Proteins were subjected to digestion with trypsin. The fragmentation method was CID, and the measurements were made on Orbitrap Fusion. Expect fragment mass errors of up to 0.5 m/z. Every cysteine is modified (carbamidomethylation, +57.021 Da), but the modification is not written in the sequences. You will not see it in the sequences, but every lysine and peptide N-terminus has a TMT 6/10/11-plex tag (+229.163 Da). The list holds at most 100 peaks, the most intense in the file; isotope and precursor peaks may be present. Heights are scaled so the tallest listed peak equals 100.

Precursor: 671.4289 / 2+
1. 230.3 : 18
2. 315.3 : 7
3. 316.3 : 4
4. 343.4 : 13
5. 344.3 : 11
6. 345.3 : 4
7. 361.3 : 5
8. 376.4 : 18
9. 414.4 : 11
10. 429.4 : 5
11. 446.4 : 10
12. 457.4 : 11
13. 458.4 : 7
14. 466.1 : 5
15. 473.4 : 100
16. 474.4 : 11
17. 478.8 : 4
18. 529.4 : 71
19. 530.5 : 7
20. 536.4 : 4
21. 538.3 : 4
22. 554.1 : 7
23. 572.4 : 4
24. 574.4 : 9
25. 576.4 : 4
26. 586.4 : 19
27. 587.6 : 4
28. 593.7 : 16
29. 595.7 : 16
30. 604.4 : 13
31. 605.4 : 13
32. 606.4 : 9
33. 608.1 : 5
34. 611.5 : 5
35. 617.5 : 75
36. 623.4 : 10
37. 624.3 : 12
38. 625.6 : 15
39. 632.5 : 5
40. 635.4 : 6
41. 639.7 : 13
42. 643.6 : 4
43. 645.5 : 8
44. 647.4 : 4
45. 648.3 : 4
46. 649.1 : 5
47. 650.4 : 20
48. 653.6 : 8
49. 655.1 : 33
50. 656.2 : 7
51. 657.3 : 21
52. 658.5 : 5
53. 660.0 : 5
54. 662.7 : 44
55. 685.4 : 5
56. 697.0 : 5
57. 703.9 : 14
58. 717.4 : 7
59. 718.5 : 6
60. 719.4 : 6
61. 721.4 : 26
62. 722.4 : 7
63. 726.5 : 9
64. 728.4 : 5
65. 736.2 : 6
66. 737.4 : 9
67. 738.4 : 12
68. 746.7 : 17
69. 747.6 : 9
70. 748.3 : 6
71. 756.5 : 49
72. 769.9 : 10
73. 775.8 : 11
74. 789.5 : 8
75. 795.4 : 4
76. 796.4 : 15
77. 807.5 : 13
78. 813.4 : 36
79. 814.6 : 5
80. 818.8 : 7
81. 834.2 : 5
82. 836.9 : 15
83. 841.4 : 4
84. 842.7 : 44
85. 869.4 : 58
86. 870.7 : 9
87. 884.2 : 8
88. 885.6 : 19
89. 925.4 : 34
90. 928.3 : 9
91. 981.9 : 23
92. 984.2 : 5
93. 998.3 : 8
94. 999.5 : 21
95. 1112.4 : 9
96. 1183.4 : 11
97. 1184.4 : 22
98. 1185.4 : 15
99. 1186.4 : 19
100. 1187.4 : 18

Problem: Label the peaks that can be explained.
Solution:
315.3 a1
343.4 b1 or y4^2+
376.4 y1
414.4 b2
473.4 y2
474.4 y2 iso1
529.4 b3
530.5 b3 iso1
586.4 y3
587.6 y3 iso1
657.3 b4
662.7 parent-H2O^2+
685.4 y4
728.4 a5
738.4 b5-H2O
756.5 b5
813.4 y5
814.6 y5 iso1
869.4 b6
999.5 y7

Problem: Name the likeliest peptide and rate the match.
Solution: IADQVIPK (99%)

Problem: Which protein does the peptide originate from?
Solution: DNA-directed RNA polymerase III subunit RPC2 (POLR3B, Q9NW08), residues 387 to 394.